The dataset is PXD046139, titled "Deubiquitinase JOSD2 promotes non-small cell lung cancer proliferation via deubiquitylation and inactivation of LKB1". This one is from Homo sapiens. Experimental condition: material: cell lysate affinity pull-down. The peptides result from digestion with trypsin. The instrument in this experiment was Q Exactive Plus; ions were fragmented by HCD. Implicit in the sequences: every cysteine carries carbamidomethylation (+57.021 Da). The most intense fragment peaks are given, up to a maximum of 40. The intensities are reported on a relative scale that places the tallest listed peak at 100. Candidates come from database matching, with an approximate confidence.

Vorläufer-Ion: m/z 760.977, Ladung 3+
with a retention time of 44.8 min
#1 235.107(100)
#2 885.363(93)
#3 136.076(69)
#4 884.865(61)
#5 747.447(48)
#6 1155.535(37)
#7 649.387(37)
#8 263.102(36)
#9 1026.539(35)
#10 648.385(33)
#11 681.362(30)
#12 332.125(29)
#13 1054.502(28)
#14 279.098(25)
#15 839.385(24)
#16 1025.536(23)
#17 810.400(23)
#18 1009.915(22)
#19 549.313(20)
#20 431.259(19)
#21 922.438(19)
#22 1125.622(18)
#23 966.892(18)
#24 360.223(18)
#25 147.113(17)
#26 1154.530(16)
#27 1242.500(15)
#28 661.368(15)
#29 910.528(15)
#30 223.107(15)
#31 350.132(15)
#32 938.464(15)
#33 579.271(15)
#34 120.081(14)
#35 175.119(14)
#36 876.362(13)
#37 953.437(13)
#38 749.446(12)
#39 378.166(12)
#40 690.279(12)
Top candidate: DFSYPYEHECNPYCPFR [99%]
Calculated monoisotopic mass: 2279.9041 Da
Matched intensity: 50%
Bonds covered: 9 of 16
Protein: Cysteine-rich secretory protein LCCL domain-containing 1 (CRISPLD1, Q9H336)
Taxon: Homo sapiens
Neutral mass: 2279.909 Da
Order not fixed by the main ion series: D1-F2, P5-E7, E9-C10, P12-Y13, C14-F16
Ions assigned:
mz,ion
235.11,a2
885.36,y13(2+) isotope
136.08,Y immonium
884.87,y13(2+)
263.10,b2
332.13,b3-H2O
839.39,y6
1009.92,y15(2+)
1242.50,y9
350.13,b3
579.27,y4
120.08,F immonium
175.12,y1
876.36,y13-NH3(2+)
953.44,y7
690.28,y10(2+)